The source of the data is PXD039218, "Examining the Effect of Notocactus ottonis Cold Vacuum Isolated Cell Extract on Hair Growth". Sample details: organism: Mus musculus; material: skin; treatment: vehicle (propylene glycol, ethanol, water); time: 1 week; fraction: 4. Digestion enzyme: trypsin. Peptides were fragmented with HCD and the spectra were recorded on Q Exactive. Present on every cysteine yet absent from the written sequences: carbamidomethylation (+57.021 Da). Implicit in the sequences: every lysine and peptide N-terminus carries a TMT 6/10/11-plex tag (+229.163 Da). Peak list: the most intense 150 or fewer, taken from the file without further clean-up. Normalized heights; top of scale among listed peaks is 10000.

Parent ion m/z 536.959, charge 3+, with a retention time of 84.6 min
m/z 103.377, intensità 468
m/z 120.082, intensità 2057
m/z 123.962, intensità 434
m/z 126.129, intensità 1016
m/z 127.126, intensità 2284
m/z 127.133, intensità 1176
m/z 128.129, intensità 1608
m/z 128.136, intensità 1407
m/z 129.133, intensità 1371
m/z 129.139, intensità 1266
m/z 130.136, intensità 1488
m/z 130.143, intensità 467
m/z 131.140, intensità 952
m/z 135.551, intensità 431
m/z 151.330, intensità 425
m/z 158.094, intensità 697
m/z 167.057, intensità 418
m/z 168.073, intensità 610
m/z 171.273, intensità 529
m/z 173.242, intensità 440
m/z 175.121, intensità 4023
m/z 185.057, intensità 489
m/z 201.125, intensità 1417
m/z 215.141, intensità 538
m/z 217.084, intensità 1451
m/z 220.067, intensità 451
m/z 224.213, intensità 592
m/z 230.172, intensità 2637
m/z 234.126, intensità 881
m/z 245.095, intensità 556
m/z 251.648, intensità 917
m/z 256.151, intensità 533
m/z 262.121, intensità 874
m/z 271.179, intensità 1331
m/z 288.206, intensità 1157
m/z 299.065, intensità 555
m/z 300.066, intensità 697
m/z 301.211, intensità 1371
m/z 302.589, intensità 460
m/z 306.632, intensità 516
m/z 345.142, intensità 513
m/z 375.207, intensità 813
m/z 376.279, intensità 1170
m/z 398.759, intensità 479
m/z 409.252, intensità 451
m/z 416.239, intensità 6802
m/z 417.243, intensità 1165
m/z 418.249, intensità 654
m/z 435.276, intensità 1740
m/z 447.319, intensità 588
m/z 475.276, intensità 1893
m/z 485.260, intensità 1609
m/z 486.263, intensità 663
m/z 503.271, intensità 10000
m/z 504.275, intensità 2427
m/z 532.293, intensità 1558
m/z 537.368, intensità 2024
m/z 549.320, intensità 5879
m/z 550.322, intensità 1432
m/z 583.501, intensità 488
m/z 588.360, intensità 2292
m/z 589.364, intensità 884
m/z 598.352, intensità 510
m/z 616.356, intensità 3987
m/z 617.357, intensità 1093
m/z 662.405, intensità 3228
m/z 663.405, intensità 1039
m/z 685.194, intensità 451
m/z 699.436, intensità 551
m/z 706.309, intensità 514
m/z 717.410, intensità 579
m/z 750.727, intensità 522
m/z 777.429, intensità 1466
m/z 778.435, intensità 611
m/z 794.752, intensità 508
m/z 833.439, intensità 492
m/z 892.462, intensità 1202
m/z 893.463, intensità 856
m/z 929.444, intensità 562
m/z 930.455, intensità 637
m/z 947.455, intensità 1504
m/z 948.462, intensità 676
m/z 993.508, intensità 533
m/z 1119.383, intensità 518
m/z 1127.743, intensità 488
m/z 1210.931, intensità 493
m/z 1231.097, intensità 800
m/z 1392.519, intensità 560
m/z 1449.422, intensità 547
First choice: ADSLTDDINFLR
Probability correct: 99%
Modified residues: only the fixed ones | Molecular formula: C67[13C]4H114N17[15N]O24 | Monoisotopic mass: 1607.8358 Da | Bonds covered: 11 of 11 | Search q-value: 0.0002 | Protein match: Keratin, type II cytoskeletal 6A (Krt6a, P50446) | Protein positions: 277-288 | Measured neutral mass: 1607.855 Da
Peak annotations: 175.121 = y1 | 288.206 = y2 | 435.276 = y3 | 549.320 = y4 | 662.405 = y5 | 777.429 = y6 | 892.462 = y7 | 993.508 = y8 | 301.211 = b1 | 416.239 = b2 | 503.271 = b3 | 616.356 = b4 | 717.410 = b5 | 947.455 = b7 | 158.094 = y1-NH3 | 271.179 = y2-NH3 | 532.293 = y4-NH3 | 485.260 = b3-H2O | 598.352 = b4-H2O | 929.444 = b7-H2O | 475.276 = a3 | 588.360 = a4 | 201.125 = internal-SL | 215.141 = internal-LT | 217.084 = internal-TD | 234.126 = internal-NF-CO | 262.121 = internal-NF | 375.207 = internal-INF | 120.082 = imm(F) | 230.172 = intact tag | 126.129 = reporter ion | 127.126 = reporter ion | 127.133 = reporter ion | 128.129 = reporter ion | 128.136 = reporter ion | 129.133 = reporter ion | 129.139 = reporter ion | 130.136 = reporter ion | 130.143 = reporter ion | 131.140 = reporter ion | 417.243 = b2 isotope | 418.249 = b2 2nd isotope | 486.263 = b3-H2O isotope | 504.275 = b3 isotope | 550.322 = y4 isotope | 589.364 = a4 isotope | 617.357 = b4 isotope | 663.405 = y5 isotope | 778.435 = y6 isotope | 893.463 = y7 isotope | 930.455 = b7-H2O isotope | 948.462 = b7 isotope